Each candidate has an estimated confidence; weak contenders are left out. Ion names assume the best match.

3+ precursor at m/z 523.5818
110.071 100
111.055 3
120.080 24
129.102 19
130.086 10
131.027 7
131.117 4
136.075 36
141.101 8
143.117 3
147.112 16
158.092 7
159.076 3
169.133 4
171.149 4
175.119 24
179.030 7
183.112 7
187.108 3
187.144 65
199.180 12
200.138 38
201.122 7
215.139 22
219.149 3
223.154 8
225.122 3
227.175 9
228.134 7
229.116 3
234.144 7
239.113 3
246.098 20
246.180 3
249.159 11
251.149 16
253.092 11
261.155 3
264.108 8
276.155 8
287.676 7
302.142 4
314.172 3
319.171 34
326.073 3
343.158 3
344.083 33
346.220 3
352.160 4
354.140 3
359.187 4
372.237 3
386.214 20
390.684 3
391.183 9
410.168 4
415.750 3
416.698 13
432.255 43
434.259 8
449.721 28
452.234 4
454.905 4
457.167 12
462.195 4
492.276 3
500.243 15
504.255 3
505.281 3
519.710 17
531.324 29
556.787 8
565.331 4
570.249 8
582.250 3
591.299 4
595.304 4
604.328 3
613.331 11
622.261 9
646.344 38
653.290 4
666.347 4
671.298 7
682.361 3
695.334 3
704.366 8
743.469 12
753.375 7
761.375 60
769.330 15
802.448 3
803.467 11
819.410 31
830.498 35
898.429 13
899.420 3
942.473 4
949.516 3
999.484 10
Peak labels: 175.119 y1 +R, 319.171 y3 +GS, 432.255 y4 +I, 531.324 y5 +V, 646.344 y6 +D, 761.375 y7 +D, 898.429 y8 +H, 449.721 y8^2+, 999.484 y9 +T, 500.243 y9^2+, 556.787 y10^2+ +L, 613.331 y11^2+ +L, 454.905 y12^3+ +H, 344.083 b3 +GC(mmts)H, 457.167 b4 +L, 570.249 b5 +L, 671.298 b6 +T, 462.195 b8^2+ +HD, 519.710 b9^2+ +D, 158.092 y1-NH3, 302.142 y3-NH3, 604.328 y11-H2O^2+, 326.073 b3-H2O, 653.290 b6-H2O, 179.030 a2, 187.144 int. LT-CO, 199.180 int. LL-CO, 215.139 int. LT, 223.154 int. HL-CO, 227.175 int. LL, 239.113 int. TH, 251.149 int. HL, 253.092 int. HD, 354.140 int. THD, 110.071 immonium H
Candidates: {"GC(mmts)HLLTHDDVIGSR": "firm"}
Mods: methylthio (MMTS) blocking on C2 | Elemental formula: C64H105N21O21S2 | Theoretical neutral mass: 1567.7235 Da | Precursor error: +0.0 ppm | Share of listed intensity explained: 56% | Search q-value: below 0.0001 | Species: Saccharomyces cerevisiae | Neutral mass: 1567.724 Da

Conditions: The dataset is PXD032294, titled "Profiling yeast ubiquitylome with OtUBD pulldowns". Source species: Saccharomyces cerevisiae. The sample: material: whole cell lysate, affinity pulldown eluate; medium: YPD; time: mid-exponential phase. The peptides result from digestion with trypsin. The mass spectrometer used for acquisition was Q Exactive.